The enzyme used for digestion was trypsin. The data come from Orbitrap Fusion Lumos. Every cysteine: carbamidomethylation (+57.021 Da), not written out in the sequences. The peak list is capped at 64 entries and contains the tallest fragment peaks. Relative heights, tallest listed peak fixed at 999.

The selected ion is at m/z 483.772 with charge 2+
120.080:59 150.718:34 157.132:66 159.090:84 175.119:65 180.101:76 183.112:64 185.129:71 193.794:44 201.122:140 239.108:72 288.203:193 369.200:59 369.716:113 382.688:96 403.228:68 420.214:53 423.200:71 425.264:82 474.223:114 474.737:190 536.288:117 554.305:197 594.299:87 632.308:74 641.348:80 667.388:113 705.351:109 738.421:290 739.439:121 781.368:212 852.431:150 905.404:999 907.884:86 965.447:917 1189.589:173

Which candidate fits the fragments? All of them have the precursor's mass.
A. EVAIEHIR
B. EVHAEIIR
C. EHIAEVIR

Pick A, EVAIEHIR.

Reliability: 99%
Ions assigned: 175.119 (y1); 201.122 (a2); 288.203 (y2); 369.716 (y6++); 425.264 (y3); 536.288 (y4-H2O); 554.305 (y4); 667.388 (y5); 738.421 (y6)